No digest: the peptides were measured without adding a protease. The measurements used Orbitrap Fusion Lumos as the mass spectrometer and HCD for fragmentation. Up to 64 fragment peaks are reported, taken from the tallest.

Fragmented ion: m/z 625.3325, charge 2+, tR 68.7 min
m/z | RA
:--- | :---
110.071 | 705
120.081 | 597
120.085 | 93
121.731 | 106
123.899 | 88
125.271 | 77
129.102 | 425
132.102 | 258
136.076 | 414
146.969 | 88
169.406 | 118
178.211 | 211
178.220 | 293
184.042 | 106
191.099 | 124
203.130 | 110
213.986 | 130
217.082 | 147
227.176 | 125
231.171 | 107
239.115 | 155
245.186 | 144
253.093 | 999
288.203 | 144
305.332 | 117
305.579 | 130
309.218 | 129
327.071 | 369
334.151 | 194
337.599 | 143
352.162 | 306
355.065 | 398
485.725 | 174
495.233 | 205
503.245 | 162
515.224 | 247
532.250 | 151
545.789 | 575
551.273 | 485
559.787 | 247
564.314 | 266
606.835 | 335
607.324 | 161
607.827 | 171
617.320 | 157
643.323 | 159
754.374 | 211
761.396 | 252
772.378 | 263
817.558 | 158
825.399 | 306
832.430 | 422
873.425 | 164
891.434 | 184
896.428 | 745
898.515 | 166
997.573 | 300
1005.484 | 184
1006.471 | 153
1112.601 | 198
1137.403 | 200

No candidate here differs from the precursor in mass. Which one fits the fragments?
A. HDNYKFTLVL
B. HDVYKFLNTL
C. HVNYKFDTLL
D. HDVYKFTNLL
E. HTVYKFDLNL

D, sequence HDVYKFTNLL. Ion types: b and y; matched: 6 for A, 9 for B, 6 for C, 13 for D and 5 for E.

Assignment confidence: secure
Labelled peaks: 110.071: Imm-H; 120.081: Imm-F; 132.102: y1; 136.076: Imm-Y; 227.176: y2-H2O; 245.186: y2; 253.093: b2; 334.151: b3-H2O; 352.162: b3; 503.245: b8++; 515.224: b4; 551.273: b9-NH3++; 559.787: b9++; 643.323: b5; 772.378: b6-H2O; 873.425: b7-H2O; 891.434: b7; 898.515: y7; 997.573: y8; 1005.484: b8; 1112.601: y9